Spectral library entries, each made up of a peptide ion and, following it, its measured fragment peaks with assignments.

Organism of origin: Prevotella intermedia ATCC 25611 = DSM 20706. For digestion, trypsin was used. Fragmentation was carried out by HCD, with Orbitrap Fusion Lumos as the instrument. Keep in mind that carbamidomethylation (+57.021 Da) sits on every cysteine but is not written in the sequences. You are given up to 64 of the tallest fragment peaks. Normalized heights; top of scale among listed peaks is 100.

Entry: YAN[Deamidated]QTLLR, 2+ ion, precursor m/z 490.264
82.823:2
82.827:1
84.081:2
86.096:6 = immonium L/I
87.055:1
90.716:1
119.049:2
120.081:3
129.066:1
129.102:5
130.086:1
133.061:3
136.076:100 = immonium Y
136.080:2
147.044:2
147.077:1
147.113:3
158.092:1 = y(1)-NH3
175.119:10 = y(1)
178.241:1
191.118:2
201.123:5
207.113:49 = a(2)
215.139:1 = int. TL
216.098:2 = int. N[Deamidated]Q-CO
219.113:2
226.119:3
229.119:3
235.108:13 = b(2)
244.093:3 = int. N[Deamidated]Q
244.129:3
261.156:8
265.119:2
271.177:2 = y(2)-NH3
288.203:4 = y(2)
315.131:1 = int. AN[Deamidated]Q
327.130:1 = int. N[Deamidated]QT-H2O
345.141:2 = int. N[Deamidated]QT
346.690:1
364.208:1 = y(6)-H2O²⁺
374.240:1
401.287:4 = y(3)
440.215:1
472.243:1
481.765:4
502.335:21 = y(4)
548.268:1
612.383:2 = y(5)-H2O
613.369:3 = y(5)-NH3
630.394:22 = y(5)
645.301:1
647.333:1
699.415:3
700.404:1
709.297:2
727.410:2 = y(6)-H2O
728.397:6 = y(6)-NH3
745.420:63 = y(6)
760.419:2
798.447:2 = y(7)-H2O
799.435:2 = y(7)-NH3
816.457:35 = y(7)
823.446:1
879.405:1
Match confidence: confident

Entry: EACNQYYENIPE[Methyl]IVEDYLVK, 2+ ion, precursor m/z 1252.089
116.046:4
119.443:5
128.789:5
133.043:12 = immonium C(cam)
136.075:6 = immonium Y
145.242:5
147.113:6 = y(1)
171.655:5
178.240:42
178.250:9
201.045:6
206.039:5
220.274:5
241.118:15 = int. PE[Methyl]
275.082:11 = int. CN
293.114:8 = int. YE
303.658:7
343.108:14 = b(3)-H2O
354.203:12 = int. IPE[Methyl]
359.265:9 = y(3)
361.118:11 = b(3)
386.113:10
388.973:7
403.140:9 = int. CNQ
429.576:8
439.253:7
453.272:14 = int. PE[Methyl]IV
474.173:10 = int. ACNQ
522.328:18 = y(4)
564.436:8
582.315:9 = int. PE[Methyl]IVE
585.210:18 = b(5)-H2O
586.195:8 = b(5)-NH3
603.219:10 = b(5)
620.295:8
637.355:11 = y(5)
683.296:7
697.339:19 = int. PE[Methyl]IVED
748.271:14 = b(6)-H2O
749.256:12 = b(6)-NH3
766.401:11 = y(6)
860.410:17
865.467:14 = y(7)
921.254:8
973.489:16
978.553:11 = y(8)
1121.607:8 = y(9)
1218.661:100 = y(10)
1504.882:9
1574.823:12 = y(13)
1737.893:13 = y(14)
1900.949:11 = y(15)
Match confidence: fairly confident